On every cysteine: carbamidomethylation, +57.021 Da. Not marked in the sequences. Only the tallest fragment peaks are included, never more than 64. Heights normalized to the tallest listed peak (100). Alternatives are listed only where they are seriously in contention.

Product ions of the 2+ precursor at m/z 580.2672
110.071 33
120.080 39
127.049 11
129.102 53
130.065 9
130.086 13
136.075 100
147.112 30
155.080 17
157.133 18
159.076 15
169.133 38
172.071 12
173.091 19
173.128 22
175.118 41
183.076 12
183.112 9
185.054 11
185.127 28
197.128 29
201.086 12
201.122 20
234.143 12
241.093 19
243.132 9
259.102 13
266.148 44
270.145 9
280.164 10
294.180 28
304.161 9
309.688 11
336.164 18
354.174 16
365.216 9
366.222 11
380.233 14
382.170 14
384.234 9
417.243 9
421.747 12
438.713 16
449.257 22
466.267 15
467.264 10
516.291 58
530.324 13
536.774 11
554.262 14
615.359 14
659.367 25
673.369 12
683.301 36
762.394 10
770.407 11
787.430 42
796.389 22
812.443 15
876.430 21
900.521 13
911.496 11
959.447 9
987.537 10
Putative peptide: EAYLEMEFK (almost certain)
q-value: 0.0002; From protein: Zinc finger protein 638 (ZNF638, Q14966); Protein positions: 714-722; Protein's organism: Homo sapiens; Precursor neutral mass: 1158.520 Da; Residues whose order the peaks leave open: E1-A2, M6-E7
Peaks accounted for:
m/z 136.075: immonium Y
m/z 129.102: y1-H2O
m/z 120.080: immonium F
m/z 683.301: y5
m/z 147.112: y1
m/z 294.180: y2
m/z 796.389: y6
m/z 173.091: a2
m/z 554.262: y4
m/z 130.086: y1-NH3
m/z 183.076: b2-H2O
m/z 201.086: b2
m/z 959.447: y7
Probably mixed in: GNSLQEILER [z=2] - b2 172.071, y1 175.118, b3 259.102, y2 304.161, y3 417.243, y4 530.324, y5 659.367, y6 787.430, y8 987.537

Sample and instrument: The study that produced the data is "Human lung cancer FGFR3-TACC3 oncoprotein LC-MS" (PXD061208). The sample under study is from Homo sapiens. Peptides were generated by digestion with trypsin. Which instrument and fragmentation? Orbitrap Exploris 480 and HCD.